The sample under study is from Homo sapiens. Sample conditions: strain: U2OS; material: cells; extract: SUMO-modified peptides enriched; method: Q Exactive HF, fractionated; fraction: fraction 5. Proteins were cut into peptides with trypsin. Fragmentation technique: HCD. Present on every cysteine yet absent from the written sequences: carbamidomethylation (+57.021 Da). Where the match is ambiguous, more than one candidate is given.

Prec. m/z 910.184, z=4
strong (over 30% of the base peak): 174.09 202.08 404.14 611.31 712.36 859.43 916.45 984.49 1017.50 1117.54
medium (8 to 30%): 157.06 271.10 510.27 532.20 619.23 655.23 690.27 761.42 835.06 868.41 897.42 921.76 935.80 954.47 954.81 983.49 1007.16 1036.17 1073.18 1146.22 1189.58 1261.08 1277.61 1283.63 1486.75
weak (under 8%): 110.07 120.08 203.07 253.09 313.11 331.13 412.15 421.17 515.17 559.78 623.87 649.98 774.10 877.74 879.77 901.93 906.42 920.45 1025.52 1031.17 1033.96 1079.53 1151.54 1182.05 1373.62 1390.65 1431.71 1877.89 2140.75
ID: NSSDQSASGPAAGGHHQPLHQSPLSATTGFTTSTFR (90%)
Modifications: none; Monoisotopic mass: 3636.6942 Da; Explained intensity: 70%; Bond coverage: 15 of 35; Taxon: Homo sapiens; Observed mass: 3636.707 Da
Matched peaks:
110.07: Imm-H
120.08: Imm-F
174.09: a2
202.08: b2
203.07: int SD
271.10: b3-H2O
313.11: int SDQ-H2O
331.13: int SDQ
404.14: b4
510.27: y4
515.17: b5-NH3
532.20: b5
559.78: y10++
611.31: y5
619.23: b6
690.27: b7
712.36: y6
859.43: y7
916.45: y8
954.47: y28+++
954.81: y28+++ isotope
983.49: y29+++
1007.16: y30+++
1017.50: y9
1036.17: y31+++
1146.22: y34+++
1189.58: y11
1486.75: y14